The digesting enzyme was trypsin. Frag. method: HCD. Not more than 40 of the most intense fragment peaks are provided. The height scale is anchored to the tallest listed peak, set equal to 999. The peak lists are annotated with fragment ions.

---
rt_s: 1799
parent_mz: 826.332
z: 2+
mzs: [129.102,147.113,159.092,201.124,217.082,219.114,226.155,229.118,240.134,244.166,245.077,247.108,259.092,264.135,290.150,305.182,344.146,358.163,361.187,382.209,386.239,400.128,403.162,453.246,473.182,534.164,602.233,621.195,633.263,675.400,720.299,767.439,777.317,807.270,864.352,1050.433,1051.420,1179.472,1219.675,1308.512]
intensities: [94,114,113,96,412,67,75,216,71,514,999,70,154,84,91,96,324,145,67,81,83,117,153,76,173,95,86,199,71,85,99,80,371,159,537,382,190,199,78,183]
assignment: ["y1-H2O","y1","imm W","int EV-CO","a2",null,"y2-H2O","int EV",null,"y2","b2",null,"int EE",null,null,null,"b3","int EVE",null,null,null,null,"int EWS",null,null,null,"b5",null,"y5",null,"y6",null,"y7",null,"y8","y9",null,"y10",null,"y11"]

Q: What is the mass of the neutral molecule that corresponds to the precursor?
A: It is 1650.649 Da, since (m/z − 1.00728) × 2 gives that value.

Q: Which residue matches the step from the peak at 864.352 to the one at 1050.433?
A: A gap of 186.081 fits tryptophan (W), residue mass 186.079.

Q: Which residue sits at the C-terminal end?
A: Lysine, i.e. K.

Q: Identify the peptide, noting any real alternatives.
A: {"DEVEEWSGSC[Carbamidomethyl]NDPK": "very strong"}
Probable second peptide in the scan: FAAAAPAAAAAPAAAAPAAK (2+), giving b2 219.11, b3 290.15, b4 361.19, y4 386.24, y9 767.44, y15 1219.68